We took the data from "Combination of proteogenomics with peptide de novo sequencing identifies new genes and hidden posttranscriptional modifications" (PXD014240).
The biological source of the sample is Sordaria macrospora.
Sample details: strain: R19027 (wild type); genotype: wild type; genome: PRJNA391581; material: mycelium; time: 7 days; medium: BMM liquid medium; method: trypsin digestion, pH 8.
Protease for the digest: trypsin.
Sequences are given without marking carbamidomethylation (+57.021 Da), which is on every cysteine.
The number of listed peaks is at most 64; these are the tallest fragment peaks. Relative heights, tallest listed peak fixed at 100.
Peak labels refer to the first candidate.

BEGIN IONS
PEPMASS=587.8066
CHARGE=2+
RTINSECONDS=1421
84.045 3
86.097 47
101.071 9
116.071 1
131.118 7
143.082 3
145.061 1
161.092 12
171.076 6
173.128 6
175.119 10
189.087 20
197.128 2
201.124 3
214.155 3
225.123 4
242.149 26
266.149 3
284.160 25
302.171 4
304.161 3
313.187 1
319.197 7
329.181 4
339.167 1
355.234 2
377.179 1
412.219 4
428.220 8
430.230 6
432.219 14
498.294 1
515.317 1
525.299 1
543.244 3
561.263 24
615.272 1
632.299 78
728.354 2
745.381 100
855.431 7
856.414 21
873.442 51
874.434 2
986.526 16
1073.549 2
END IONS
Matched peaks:
84.05  imm E-H2O
86.10  imm L/I
101.07  imm Q
161.09  a2
171.08  b2-H2O
173.13  internal SL-CO
175.12  y1
189.09  b2
201.12  internal SL
214.16  internal LQ-CO
242.15  internal LQ
284.16  b3-H2O
302.17  b3
304.16  y2
313.19  internal QLA
329.18  internal SLQ
355.23  internal LQL
412.22  b4-H2O
428.22  y7-H2O^2+
430.23  b4
432.22  y3
525.30  b5-H2O
561.26  y4
615.27  y5-NH3
632.30  y5
728.35  y6-NH3
745.38  y6
855.43  y7-H2O
856.41  y7-NH3
873.44  y7
986.53  y8
1073.55  y9
Ranking:
1. TSLQLAEQER (0.99)
Elemental formula: C48H83N15O19; Calculated monoisotopic mass: 1173.5990 Da; Share of listed intensity explained: 93%; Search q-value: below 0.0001; Species: Sordaria macrospora; Neutral mass: 1173.599 Da; Residues the ladder does not order: none